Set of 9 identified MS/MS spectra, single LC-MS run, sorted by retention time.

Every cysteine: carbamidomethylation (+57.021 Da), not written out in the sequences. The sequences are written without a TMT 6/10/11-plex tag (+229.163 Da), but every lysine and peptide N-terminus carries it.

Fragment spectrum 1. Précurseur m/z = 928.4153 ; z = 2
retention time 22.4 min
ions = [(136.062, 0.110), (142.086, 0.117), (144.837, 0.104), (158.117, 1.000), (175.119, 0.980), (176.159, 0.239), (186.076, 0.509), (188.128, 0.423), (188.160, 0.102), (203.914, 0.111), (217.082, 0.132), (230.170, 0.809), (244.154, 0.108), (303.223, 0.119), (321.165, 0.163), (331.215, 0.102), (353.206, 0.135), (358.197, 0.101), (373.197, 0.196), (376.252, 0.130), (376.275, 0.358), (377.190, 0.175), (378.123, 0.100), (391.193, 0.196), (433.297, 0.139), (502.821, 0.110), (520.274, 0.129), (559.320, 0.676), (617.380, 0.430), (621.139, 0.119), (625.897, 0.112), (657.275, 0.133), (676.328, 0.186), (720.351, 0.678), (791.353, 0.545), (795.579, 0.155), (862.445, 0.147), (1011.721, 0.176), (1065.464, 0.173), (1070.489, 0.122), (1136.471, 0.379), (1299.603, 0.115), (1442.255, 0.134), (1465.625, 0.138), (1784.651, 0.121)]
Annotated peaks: y1 175.119, y3 391.193, y6 720.351, y9 1065.464, b1 331.215, b4 676.328, b5 791.353, b8 1136.471, b11 1465.625, a1 303.223, a3 520.274, tag ion 230.170
Peptide matches: {"TGCQDTEDTVESER": "probable, 90%"}
Molecular formula: C69[13C]4H119N20[15N]O33S
Share of listed intensity explained: 39%
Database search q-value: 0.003
Organism: Mus musculus
Residues whose order the peaks leave open: G2-Q4, T6-D8, T9-E11, S12-E13

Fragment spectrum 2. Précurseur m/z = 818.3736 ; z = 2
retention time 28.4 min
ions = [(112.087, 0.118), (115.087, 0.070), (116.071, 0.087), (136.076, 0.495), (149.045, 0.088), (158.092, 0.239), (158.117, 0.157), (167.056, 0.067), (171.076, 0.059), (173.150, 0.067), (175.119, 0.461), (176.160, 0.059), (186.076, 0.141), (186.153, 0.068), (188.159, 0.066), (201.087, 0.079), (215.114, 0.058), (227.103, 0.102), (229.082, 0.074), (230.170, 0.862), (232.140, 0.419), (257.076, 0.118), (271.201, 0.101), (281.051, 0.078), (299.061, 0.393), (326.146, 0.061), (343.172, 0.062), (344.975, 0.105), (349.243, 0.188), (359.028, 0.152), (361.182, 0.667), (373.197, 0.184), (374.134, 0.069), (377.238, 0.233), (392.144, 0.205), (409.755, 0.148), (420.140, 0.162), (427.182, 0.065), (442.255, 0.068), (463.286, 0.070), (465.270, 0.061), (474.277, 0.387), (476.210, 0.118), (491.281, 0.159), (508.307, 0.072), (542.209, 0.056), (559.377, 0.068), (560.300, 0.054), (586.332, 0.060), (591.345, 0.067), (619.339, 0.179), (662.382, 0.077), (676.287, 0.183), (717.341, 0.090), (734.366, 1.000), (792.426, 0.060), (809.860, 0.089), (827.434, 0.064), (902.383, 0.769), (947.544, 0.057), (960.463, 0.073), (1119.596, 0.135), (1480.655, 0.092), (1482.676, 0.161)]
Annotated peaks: y1 175.119, y2 232.140, y3 361.182, y4 476.210, y6 676.287, y8 902.383, b1 377.238, b2 491.281, b3 619.339, b4 734.366, b6 960.463, y1-17 158.092, y2-17 215.114, y3-18 343.172, b4-17 717.341, a1 349.243, a2 463.286, a3 591.345, precursor-17^2+ 809.860, internal EA 201.087, internal PE 227.103, internal PEAE 427.182, internal PEAED 542.209, imm. R-17 112.087, tag ion 230.170
Peptide matches: {"FNQDPEAEDEGR": "secure, 99%"}
Molecular formula: C65[13C]4H103N18[15N]O27
Share of listed intensity explained: 58%
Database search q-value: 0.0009
Organism: Mus musculus
Residues whose order the peaks leave open: P5-E6, A7-E8

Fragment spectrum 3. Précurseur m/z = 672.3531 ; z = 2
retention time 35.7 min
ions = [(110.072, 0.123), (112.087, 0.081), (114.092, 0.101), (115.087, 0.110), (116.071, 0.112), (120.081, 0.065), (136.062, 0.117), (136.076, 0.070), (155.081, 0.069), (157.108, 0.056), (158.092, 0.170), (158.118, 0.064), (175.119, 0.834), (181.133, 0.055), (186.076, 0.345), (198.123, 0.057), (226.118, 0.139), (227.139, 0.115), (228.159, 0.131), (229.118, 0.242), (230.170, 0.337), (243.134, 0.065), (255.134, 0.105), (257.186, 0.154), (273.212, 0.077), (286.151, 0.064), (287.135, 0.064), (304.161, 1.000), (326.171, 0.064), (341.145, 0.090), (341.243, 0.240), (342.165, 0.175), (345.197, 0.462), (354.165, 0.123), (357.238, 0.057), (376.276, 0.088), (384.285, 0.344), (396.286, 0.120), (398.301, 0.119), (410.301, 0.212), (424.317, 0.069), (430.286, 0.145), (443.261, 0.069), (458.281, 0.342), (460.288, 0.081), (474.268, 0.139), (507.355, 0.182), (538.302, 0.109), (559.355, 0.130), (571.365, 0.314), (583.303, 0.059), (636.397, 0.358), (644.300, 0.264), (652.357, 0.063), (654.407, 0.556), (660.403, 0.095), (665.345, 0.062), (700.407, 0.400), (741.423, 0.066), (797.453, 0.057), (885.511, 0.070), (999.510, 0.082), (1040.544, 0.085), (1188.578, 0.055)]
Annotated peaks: y1 175.119, y2 304.161, y5 644.300, y8 999.510, b1 345.197, b2 458.281, b3 571.365, b4 700.407, b5 797.453, b7 1040.544, y1-18 157.108, y1-17 158.092, y2-18 286.151, y2-17 287.135, a2 430.286, internal PQD 341.145, imm. R-17 112.087, tag ion 230.170
Peptide matches: {"DILEPQDER": "secure, 99%"}
Molecular formula: C54[13C]4H95N14[15N]O21
Share of listed intensity explained: 45%
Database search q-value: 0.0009
Organism: Mus musculus
Residues whose order the peaks leave open: Q6-D7

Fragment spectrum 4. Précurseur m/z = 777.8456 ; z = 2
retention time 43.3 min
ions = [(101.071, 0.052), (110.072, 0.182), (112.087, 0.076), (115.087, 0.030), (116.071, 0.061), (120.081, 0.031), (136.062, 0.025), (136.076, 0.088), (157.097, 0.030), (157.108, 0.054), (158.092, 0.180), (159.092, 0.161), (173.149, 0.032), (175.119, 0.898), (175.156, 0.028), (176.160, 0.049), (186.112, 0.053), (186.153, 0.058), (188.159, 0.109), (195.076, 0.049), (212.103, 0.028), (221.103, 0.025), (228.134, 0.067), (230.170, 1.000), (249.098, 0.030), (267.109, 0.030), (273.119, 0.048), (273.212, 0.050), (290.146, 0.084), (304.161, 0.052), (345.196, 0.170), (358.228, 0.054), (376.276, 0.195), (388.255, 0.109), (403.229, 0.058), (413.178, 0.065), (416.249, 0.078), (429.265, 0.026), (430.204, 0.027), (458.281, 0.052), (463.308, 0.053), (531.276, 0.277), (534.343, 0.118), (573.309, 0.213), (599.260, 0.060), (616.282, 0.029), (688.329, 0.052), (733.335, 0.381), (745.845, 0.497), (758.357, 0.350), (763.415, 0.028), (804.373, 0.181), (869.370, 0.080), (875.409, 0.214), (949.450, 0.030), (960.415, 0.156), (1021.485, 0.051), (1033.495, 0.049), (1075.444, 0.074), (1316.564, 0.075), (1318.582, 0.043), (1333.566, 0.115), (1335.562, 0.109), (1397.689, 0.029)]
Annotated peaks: y1 175.119, y2 290.146, b1 416.249, b2 531.276, b4 733.335, b5 804.373, b6 875.409, y1-18 157.108, y1-17 158.092, y2-17 273.119, y4-64 430.204, y5-64 616.282, y7-64 758.357, y9-64 960.415, y10-64 1075.444, a1 388.255, precursor-64^2+ 745.845, imm. R-17 112.087, imm. W 159.092, tag ion 230.170
Peptide matches: {"WDSDAAWGM(ox)DR": "secure, 98%"}
Molecular formula: C64[13C]4H96N17[15N]O22S
Share of listed intensity explained: 63%
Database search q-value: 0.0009
Organism: Mus musculus
Residues whose order the peaks leave open: S3-D4, W7-M9

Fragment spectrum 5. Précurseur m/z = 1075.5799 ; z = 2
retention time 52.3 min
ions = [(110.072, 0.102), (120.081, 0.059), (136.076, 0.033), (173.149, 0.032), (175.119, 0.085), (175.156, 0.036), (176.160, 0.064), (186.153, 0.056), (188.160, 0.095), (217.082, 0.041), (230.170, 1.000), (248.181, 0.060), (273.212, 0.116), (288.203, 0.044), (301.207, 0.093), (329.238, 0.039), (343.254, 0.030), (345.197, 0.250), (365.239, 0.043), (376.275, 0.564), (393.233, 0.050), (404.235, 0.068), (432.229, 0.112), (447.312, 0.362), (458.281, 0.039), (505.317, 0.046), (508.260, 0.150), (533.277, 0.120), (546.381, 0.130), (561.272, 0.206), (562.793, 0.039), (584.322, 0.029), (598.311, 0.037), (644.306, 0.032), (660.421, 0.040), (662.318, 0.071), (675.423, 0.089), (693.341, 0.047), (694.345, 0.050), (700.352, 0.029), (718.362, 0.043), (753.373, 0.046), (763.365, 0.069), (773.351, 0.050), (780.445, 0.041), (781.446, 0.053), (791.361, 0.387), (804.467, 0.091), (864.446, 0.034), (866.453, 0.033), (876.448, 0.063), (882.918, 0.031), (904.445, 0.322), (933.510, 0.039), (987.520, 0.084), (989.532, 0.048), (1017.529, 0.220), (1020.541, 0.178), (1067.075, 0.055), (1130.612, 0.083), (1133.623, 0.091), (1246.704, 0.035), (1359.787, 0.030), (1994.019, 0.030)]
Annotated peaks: y1 376.275, y2 447.312, y3 546.381, y4 675.423, y5 804.467, y6 933.510, y7 1020.541, y8 1133.623, y9 1246.704, y10 1359.787, b1 345.197, b2 432.229, b3 561.272, b4 662.318, b5 791.361, b6 904.445, b7 1017.529, b8 1130.612, b4-18 644.306, b5-18 773.351, a2 404.235, a3 533.277, a5 763.365, a6 876.448, a7 989.532, internal SE 217.082, tag ion 230.170
Peptide matches: {"DSETELLLSEEEVAK": "secure, 99%"}
Molecular formula: C87[13C]8H158N18[15N]2O35
Share of listed intensity explained: 70%
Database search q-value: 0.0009
Organism: Mus musculus
Residues whose order the peaks leave open: none

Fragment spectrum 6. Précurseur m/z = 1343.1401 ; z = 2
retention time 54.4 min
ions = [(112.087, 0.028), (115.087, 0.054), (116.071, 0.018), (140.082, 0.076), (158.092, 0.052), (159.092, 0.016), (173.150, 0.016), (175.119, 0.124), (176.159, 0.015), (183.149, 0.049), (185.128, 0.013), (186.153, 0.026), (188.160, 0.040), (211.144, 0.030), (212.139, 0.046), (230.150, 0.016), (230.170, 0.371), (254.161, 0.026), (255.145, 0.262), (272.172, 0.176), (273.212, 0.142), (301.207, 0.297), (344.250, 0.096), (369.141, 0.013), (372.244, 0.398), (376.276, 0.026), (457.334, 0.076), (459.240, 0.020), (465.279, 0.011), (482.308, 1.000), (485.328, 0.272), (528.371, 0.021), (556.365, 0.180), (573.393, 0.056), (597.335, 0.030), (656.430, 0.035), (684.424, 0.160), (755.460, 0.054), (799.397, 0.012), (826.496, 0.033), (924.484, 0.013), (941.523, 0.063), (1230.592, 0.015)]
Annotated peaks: y1 175.119, y2 272.172, y4 482.308, y5 597.335, y7 799.397, b1 301.207, b2 372.244, b3 485.328, b4 556.365, b5 684.424, b6 755.460, b7 826.496, b8 941.523, b10 1230.592, y1-17 158.092, y2-18 254.161, y2-17 255.145, y4-17 465.279, a1 273.212, a2 344.250, a3 457.334, a4 528.371, a5 656.430, internal PI-28 183.149, internal AL 185.128, internal PI 211.144, imm. R-17 112.087, imm. W 159.092, tag ion 230.170
Peptide matches: {"AALAQAADCEVEQWNSDDPIPR": "secure, 99%"}
Molecular formula: C111[13C]4H178N31[15N]O40S
Share of listed intensity explained: 90%
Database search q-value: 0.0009
Organism: Mus musculus
Residues whose order the peaks leave open: C9-E10, V11-N15, S16-D17, P19-I20

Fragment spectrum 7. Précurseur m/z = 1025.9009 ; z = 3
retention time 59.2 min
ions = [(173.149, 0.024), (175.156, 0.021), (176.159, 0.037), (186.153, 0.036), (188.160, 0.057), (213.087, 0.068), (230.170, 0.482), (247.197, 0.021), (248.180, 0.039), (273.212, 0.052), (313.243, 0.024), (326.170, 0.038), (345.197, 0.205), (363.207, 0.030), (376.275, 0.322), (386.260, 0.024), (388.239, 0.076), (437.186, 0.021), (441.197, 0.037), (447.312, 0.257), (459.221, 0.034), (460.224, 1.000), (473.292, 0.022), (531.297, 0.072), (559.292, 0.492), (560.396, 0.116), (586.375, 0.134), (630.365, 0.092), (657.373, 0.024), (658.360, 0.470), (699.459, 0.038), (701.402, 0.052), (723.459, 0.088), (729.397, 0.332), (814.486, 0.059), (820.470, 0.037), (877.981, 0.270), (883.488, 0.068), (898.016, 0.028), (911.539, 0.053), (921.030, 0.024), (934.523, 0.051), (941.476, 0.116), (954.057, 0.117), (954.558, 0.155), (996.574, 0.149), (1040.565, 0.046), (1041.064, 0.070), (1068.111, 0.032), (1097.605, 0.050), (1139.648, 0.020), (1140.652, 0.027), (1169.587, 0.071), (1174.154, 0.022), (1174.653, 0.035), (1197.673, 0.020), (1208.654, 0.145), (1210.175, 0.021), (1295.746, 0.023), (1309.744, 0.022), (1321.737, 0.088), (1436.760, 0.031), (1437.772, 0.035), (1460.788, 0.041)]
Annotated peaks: y1 376.275, y2 447.312, y3 560.396, y4 723.459, y5 883.488, y6 996.574, y8 1208.654, y9 1321.737, y10 1436.760, y12^2+ 954.057, y14^2+ 1068.111, y16^2+ 1174.154, b1 345.197, b2 460.224, b3 559.292, b4 658.360, b5 729.397, b7 941.476, b9 1169.587, b11^2+ 820.470, b12^2+ 877.981, b13^2+ 934.523, b15^2+ 1040.565, a3 531.297, a4 630.365, a5 701.402, internal PD 213.087, internal PDL 326.170, internal LCY 437.186, internal PDLD 441.197, internal KD 473.292, internal DLK 586.375, internal LDLK 699.459, internal PDLDLK 911.539, tag ion 230.170, y12^2+ isotope 954.558, b15^2+ isotope 1041.064, y16^2+ isotope 1174.653, y10 isotope 1437.772
Peptide matches: {"DDVVAPDLDLKDLPDLCYLAK": "secure, 99%"}
Molecular formula: C130[13C]12H230N27[15N]3O42S
Share of listed intensity explained: 88%
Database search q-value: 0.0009
Organism: Mus musculus
Residues whose order the peaks leave open: P6-D7, L8-D9, L10-K11, P14-D15

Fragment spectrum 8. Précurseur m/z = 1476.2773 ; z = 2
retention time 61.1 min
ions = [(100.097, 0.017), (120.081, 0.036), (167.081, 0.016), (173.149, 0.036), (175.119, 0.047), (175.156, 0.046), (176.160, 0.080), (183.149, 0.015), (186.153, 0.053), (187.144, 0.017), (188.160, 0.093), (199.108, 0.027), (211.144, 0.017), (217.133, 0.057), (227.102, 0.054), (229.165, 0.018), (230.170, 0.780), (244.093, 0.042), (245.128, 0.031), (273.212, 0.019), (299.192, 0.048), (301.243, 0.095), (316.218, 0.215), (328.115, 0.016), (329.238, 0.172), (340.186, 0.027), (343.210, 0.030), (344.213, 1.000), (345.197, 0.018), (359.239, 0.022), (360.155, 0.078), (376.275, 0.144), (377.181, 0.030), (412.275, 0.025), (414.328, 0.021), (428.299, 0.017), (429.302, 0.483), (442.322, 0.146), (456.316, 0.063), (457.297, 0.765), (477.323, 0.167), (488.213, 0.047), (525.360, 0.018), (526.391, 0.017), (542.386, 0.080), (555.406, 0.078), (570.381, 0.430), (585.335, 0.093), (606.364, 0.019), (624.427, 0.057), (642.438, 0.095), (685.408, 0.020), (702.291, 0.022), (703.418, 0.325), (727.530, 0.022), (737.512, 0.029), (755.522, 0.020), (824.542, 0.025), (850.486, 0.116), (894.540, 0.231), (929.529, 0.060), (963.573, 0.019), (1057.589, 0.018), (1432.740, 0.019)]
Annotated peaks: y1 376.275, y2 477.323, y3 606.364, y4 703.418, y5 850.486, y6 963.573, b1 344.213, b2 457.297, b3 570.381, b6 929.529, b7 1057.589, y4-18 685.408, a1 316.218, a2 429.302, a3 542.386, internal IP-28 183.149, internal PE-28 199.108, internal IP 211.144, internal PF-28 217.133, internal PE 227.102, internal DQ 244.093, internal PF 245.128, internal PFD 360.155, internal PFDQ 488.213, imm. F 120.081, tag ion 230.170
Peptide matches: {"NIIPFDQMTIDDLNEIFPETK": "secure, 99%"}
Molecular formula: C128[13C]8H213N27[15N]2O41S
Share of listed intensity explained: 73%
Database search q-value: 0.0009
Organism: Mus musculus
Residues whose order the peaks leave open: P4-D6, M8-E15

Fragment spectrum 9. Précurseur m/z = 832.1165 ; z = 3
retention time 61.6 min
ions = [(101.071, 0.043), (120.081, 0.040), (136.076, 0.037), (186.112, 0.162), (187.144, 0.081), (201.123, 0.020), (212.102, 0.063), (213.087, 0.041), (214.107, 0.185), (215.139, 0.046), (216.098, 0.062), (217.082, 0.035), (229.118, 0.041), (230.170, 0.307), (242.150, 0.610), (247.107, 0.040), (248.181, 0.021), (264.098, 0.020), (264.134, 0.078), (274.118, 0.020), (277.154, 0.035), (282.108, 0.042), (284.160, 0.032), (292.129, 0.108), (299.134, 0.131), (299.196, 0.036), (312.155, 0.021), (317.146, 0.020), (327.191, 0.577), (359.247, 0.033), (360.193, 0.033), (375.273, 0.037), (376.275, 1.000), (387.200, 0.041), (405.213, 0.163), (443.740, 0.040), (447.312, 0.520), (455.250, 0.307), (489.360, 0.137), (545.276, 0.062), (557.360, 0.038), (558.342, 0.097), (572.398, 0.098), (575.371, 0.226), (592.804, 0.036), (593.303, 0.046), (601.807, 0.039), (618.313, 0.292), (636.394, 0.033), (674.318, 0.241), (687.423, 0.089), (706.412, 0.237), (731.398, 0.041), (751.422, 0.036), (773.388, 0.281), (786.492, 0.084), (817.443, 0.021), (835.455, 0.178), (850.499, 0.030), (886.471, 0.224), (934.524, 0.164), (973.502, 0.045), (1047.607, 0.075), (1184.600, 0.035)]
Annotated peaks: y1 376.275, y2 489.360, y3 636.394, y4 751.422, b3 545.276, b4 674.318, b5 773.388, b6 886.471, b7 973.502, y1-17 359.247, y3-64 572.398, y4-64 687.423, y5-64 786.492, b9-18 1184.600, internal SQT-18 299.134, internal SQT 317.146, imm. Q 101.071, tag ion 230.170
Peptide matches: {"DAEEVISQTIDTIVDM(ox)IK": "secure, 99%"}
Molecular formula: C102[13C]8H186N22[15N]2O38S
Share of listed intensity explained: 36%
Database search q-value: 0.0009
Organism: Mus musculus
Residues whose order the peaks leave open: D1-E3, Q8-V14

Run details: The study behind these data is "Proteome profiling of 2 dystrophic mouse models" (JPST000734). The sample originates from Mus musculus. Conditions of this sample: strain: C57BL/6 background; material: tibialis anterior muscle; health: mixed: healthy and Duchenne muscular dystrophy models; time: 16 weeks of age; multiplexed genotypes: wild type, mdx, mdx52 (3 mice each); fraction: IEF fraction 07. Proteolytic enzyme: trypsin. Fragment spectra were generated by HCD and measured on Q Exactive.